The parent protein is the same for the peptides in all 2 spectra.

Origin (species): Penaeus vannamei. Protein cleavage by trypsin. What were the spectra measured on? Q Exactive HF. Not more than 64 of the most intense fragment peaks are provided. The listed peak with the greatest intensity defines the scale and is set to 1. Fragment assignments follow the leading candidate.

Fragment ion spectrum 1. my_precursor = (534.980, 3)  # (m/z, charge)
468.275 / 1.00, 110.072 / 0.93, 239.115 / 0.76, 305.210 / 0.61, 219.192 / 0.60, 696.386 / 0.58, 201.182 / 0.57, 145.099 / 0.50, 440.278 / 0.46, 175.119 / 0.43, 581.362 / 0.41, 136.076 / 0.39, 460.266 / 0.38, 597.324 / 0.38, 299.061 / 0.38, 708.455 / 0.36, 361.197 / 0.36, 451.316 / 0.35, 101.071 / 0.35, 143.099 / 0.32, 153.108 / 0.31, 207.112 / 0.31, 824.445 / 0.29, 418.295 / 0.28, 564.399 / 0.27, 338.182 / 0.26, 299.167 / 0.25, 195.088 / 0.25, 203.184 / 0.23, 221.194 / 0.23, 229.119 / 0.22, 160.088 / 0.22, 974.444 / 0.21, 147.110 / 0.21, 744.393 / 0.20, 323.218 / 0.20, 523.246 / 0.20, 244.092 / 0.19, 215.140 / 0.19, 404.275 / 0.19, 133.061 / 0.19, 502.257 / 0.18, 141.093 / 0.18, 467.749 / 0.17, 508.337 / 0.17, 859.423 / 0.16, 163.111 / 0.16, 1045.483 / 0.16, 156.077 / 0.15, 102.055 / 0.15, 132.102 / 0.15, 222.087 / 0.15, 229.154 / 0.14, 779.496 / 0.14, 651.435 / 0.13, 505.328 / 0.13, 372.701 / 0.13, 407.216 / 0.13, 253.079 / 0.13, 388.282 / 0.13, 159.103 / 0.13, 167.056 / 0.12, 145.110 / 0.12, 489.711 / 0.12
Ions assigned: [(132.102, "y1 +L"), (564.399, "y2 +K(+304.21)"), (651.435, "y3 +S"), (708.455, "y4 +G"), (779.496, "y5 +A"), (468.275, "b1 +(+304.21)-Y"), (581.362, "b2 +L"), (696.386, "b3 +D"), (824.445, "b4 +Q"), (440.278, "a1"), (101.071, "immonium Q"), (136.076, "immonium Y"), (305.210, "intact tag")]
Putative peptide: (+304.21)-YLDQAGSK(+304.21)L
Match confidence: near certain
Other contenders: none

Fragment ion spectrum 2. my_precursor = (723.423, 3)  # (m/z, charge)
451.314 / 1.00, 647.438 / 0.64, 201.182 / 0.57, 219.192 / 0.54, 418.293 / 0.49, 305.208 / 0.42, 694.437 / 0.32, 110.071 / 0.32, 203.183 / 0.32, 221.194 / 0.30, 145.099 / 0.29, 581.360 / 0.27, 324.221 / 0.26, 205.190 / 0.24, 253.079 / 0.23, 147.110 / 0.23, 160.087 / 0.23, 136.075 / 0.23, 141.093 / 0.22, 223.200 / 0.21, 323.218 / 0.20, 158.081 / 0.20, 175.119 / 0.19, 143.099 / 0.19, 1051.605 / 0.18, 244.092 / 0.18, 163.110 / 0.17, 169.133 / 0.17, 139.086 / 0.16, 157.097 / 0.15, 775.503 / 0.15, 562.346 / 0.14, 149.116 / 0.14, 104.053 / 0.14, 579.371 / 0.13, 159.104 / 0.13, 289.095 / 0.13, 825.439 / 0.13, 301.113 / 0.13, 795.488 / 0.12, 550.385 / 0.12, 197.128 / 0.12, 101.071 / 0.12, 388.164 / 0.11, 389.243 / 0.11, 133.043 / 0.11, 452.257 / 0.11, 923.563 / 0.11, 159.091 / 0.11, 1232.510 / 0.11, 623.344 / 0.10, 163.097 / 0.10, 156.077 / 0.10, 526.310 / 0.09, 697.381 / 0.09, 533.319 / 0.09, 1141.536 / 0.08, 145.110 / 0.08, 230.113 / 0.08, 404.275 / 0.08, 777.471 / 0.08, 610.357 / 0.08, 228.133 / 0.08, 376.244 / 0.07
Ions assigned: [(451.314, "y1 +K(+304.21)"), (550.385, "y2 +V"), (647.438, "y3 +P"), (324.221, "y3++"), (775.503, "y5 +GA"), (418.293, "b1 +(+304.21)-I"), (581.360, "b2 +Y"), (694.437, "b3 +L"), (795.488, "b4 +T"), (923.563, "b5 +Q"), (1051.605, "b6 +Q"), (777.471, "b4-H2O"), (301.113, "int. NEG"), (101.071, "immonium Q"), (136.075, "immonium Y")]
Putative peptide: (+304.21)-IYLTQQVNEGAPVK(+304.21)
Match confidence: near certain
Other contenders: none

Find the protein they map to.
Putative hfb2 protein (C7M84_016463, A0A3R7PAX5).

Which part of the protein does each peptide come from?
YLDQAGSKL (103-111), IYLTQQVNEGAPVK (315-328).

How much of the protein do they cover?
A total of 23 of 476 residues (5%).